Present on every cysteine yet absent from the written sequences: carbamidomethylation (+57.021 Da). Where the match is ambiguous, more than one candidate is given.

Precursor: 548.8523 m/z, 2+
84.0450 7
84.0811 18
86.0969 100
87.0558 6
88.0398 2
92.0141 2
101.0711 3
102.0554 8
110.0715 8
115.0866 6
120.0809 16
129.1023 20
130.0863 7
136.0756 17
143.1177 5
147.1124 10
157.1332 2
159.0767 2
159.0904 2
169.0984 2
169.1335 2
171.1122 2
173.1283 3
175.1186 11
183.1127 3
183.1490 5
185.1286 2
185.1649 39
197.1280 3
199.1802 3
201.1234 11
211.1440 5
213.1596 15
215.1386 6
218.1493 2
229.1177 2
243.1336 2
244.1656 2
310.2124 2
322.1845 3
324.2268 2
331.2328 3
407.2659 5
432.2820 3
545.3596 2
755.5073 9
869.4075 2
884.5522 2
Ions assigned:
84.0450 → immonium E-18
84.0811 → immonium K-17
86.0969 → immonium L/I
102.0554 → immonium E
129.1023 → y1-18
130.0863 → y1-17
147.1124 → y1
157.1332 → LA-28 internal
183.1490 → PL-28 internal
185.1286 → LA internal
185.1649 → a2
197.1280 → IT-18 internal
201.1234 → y2-17
211.1440 → PL internal
213.1596 → b2
215.1386 → IT internal
218.1493 → y2
243.1336 → IE internal
324.2268 → PLI internal
331.2328 → y3
432.2820 → y4
545.3596 → y5
755.5073 → y7
884.5522 → y8
Putative IDs: {"VIEPLITLAK": "99%"}
Chemical formula: C52H93N11O14
Share of listed intensity explained: 72%
Cleavages seen: 7 of 9

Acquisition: Peptides were generated by digestion with trypsin. Instrument: Q Exactive.